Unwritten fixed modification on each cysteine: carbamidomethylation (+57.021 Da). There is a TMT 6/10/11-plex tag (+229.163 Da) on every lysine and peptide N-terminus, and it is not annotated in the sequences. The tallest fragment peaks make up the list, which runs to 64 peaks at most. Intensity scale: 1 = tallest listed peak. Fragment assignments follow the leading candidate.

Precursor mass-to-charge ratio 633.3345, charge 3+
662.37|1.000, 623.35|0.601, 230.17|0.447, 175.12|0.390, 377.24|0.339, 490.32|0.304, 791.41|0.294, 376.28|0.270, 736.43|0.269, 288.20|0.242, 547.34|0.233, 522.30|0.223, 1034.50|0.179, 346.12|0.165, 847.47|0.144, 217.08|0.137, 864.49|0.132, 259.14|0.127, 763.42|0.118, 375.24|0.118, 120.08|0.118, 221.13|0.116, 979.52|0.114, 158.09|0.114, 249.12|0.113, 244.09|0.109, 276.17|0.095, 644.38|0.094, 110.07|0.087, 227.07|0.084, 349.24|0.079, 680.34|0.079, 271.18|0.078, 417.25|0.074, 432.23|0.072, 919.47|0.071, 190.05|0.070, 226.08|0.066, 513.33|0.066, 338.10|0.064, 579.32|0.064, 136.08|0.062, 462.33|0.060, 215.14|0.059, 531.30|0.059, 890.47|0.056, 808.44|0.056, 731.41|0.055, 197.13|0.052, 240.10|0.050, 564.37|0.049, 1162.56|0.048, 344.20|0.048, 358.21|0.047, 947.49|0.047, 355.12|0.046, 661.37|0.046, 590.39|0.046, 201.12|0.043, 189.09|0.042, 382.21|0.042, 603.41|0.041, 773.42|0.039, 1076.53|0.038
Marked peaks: 120.08 -> Imm-F | 158.09 -> y1-NH3 | 175.12 -> y1 | 197.13 -> int(IT-H2O) | 201.12 -> int(VT) | 215.14 -> int(IT) | 221.13 -> int(TF-CO) | 230.17 -> tag ion | 244.09 -> int(QD) | 249.12 -> int(TF) | 259.14 -> y2-NH3 | 276.17 -> y2 | 349.24 -> a1 | 358.21 -> y3-NH3 | 375.24 -> y3 | 377.24 -> b1 | 462.33 -> a2 | 490.32 -> b2 | 522.30 -> y4 | 547.34 -> b3 | 623.35 -> y5 | 662.37 -> b4 | 736.43 -> y6 | 763.42 -> a5 | 791.41 -> b5 | 847.47 -> y7-NH3 | 864.49 -> y7 | 919.47 -> b6 | 979.52 -> y8 | 1034.50 -> b7 | 1162.56 -> b8
Peptide call: FLGDEQDQITFVTR (almost certain)
PTMs: only the fixed ones | Molecular formula: C82[13C]4H133N20[15N]O27 | Error: +1.7 ppm | Share of listed intensity explained: 71% | Bonds covered: 13 of 13 | Residues the ladder does not order: none

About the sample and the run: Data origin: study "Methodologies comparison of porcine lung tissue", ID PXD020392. The origin of the sample is Sus scrofa domesticus. Digestion enzyme: trypsin. Measured on Orbitrap Fusion Lumos (HCD).